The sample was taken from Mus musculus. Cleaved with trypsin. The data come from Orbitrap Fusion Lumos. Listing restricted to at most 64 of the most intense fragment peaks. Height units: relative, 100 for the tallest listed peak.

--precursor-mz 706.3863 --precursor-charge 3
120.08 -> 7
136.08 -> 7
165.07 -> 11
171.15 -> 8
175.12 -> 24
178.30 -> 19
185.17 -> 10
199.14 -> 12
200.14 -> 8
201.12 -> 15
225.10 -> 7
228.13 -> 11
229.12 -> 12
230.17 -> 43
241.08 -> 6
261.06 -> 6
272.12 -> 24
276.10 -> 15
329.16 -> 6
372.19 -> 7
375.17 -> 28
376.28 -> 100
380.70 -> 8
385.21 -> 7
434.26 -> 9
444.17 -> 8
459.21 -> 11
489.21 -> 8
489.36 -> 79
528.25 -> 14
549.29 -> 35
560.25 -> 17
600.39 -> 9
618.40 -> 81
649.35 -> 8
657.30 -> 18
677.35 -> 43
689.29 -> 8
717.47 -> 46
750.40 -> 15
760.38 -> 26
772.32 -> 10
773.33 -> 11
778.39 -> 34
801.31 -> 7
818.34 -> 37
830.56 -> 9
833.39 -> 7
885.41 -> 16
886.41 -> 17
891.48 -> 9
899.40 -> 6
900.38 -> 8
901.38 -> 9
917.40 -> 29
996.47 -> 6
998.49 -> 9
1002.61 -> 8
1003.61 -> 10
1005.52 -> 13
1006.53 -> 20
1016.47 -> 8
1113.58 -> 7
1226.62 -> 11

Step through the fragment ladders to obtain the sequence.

The precursor, m/z 706.3863 with charge state 3+, has neutral mass 2116.137 Da.

Reading from the C-terminal end, the y series starts at water plus a proton (19.018):
y1 376.28: +357.26 = K(+229.16)
y2 489.36: +113.08 = L/I
y3 618.40: +129.04 = E
y4 717.47: +99.07 = V
y5 830.56: +113.09 = L/I
y7 1002.61: +172.05 = possibly D + G
Last y ion to whole peptide (MH+): 1114.53 = a stretch of undetermined residues

b series, read from the N-terminus, beginning at a proton (1.007):
b2 276.10: +275.09 = possibly M(+15.99) + Q
b3 375.17: +99.07 = V
b4 489.21: +114.04 = N
b5 560.25: +71.04 = A
b6 689.29: +129.04 = E
b7 818.34: +129.05 = E
b8 917.40: +99.06 = V
b9 1016.47: +99.07 = V

Between the cleavages of b 1016.47 and y 1002.61, by the precursor mass: 99.07 = V

Together the steps give <gap 275.09>VNAEEVVV<gap 172.05>LVELK(+229.16), with each open stretch written as its mass. Any L could be I.

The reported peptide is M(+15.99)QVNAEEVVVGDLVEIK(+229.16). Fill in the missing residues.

275.09 = M(+15.99)Q (calculated 275.094)
172.05 = GD (calculated 172.048)
The whole peptide comes to 2116.129 Da, against 2116.137 measured.

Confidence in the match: 0.99
Peak labels:
171.15 internal VV-CO
199.14 internal VV
200.14 internal QV-CO
201.12 internal EV-CO
228.13 internal QV
229.12 internal EV
230.17 whole tag
272.12 internal VGD
276.10 b2
375.17 b3
376.28 y1
385.21 internal VGDL
444.17 internal NAEE
489.21 b4
489.36 y2
560.25 b5
600.39 y3-H2O
618.40 y3
689.29 b6
717.47 y4
801.31 b7-NH3
818.34 b7
830.56 y5
899.40 b8-H2O
900.38 b8-NH3
917.40 b8
1002.61 y7
1003.61 y7 isotope
1016.47 b9